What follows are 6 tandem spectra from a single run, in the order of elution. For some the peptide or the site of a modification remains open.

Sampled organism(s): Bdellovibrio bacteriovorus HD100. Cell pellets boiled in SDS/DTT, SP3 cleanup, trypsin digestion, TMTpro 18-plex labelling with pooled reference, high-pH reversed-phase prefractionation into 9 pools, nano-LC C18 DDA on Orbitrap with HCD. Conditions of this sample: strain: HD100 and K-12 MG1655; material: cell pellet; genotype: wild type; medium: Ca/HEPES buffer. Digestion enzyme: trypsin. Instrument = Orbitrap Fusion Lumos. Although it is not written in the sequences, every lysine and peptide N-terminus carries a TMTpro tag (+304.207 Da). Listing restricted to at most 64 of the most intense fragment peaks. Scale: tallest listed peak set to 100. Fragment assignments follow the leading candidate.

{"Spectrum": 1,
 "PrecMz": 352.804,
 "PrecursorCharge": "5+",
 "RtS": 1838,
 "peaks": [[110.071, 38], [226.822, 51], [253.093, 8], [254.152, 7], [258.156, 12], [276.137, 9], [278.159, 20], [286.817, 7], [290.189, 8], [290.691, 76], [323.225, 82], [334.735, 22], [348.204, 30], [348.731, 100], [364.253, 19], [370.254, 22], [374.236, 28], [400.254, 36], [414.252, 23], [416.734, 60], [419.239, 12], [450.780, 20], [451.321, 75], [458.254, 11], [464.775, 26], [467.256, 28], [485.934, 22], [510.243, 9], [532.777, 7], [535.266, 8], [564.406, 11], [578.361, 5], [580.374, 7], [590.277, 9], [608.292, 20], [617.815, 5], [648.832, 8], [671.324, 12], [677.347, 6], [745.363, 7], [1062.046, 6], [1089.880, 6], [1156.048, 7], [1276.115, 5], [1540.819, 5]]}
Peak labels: no ion series assigned
Proposed sequence: none found

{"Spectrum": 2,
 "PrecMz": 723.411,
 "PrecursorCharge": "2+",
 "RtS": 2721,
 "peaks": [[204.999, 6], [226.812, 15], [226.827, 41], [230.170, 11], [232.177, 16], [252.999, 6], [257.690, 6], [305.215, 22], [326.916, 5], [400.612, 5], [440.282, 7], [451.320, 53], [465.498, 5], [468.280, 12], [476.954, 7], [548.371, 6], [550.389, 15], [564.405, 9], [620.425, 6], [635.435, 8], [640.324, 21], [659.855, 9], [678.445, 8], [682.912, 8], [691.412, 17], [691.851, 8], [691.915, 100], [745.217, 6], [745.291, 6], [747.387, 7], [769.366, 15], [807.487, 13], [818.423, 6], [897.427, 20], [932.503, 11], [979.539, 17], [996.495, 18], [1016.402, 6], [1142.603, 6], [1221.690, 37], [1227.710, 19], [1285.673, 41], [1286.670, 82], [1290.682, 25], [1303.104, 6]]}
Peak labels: no ion series assigned
Proposed sequence: not identified
Some peaks fit a peptide that may have been co-isolated: YGDEQVK (2+, m/z 723.91): y1 451.320, y2 550.389, b3 640.324, y3 678.445, b4 769.366, y4 807.487, b5 897.427, y6 979.539, b6 996.495

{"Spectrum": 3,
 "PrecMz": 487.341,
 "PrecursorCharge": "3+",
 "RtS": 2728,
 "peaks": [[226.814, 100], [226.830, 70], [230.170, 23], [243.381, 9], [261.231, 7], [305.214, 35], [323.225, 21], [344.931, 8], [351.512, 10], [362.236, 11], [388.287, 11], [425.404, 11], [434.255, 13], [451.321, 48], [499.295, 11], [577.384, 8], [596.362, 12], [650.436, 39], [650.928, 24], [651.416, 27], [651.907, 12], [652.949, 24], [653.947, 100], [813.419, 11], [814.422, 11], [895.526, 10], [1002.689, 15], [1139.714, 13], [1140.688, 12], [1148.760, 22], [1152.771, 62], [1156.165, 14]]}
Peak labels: no ion series assigned
Proposed sequence: not identified

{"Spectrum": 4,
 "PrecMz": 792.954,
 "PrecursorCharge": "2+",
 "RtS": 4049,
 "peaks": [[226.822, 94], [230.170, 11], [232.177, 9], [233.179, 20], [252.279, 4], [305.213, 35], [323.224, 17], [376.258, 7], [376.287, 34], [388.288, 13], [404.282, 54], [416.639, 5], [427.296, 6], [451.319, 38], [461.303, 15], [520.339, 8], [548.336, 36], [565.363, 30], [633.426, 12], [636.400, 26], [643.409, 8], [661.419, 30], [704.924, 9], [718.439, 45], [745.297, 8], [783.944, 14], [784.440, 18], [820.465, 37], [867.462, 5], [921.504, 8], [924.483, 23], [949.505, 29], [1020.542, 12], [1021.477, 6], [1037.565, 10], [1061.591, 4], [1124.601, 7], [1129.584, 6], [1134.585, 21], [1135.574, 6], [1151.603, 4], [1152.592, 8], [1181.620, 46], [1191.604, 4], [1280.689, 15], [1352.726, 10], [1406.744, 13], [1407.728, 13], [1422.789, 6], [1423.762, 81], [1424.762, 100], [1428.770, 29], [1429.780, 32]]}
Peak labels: no ion series assigned
Proposed sequence: no peptide assigned

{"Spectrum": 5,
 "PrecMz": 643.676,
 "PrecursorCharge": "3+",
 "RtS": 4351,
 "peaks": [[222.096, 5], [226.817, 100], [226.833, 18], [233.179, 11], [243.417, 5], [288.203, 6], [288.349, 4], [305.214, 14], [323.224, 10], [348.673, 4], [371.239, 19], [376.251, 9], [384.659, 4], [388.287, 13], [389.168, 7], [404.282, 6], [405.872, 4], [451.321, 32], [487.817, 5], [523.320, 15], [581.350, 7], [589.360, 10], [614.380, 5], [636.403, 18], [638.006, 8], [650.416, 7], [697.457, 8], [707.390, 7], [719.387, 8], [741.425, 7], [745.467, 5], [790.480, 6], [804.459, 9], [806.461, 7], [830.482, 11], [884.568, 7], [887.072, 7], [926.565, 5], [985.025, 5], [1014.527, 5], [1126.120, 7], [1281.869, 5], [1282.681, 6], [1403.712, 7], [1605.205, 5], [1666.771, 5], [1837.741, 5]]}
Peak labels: no ion series assigned
Proposed sequence: none found

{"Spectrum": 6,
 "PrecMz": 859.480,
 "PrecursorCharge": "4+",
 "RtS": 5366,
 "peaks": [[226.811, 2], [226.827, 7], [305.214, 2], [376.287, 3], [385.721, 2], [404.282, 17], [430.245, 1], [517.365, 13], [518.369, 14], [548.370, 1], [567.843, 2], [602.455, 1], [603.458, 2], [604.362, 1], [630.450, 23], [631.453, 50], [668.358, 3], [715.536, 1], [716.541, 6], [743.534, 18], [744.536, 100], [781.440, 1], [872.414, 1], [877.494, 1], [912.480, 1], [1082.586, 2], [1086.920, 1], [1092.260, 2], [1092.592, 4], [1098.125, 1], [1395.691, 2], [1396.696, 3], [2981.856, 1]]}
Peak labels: [(305.214, "cleaved tag"), (548.370, "y2"), (567.843, "y7++"), (668.358, "b3"), (781.440, "b4"), (912.480, "b5"), (1098.125, "y14++")]
Proposed sequence: FTDIMNTLGLDLKDDSLRETPK, 90%
PTMs: only the fixed ones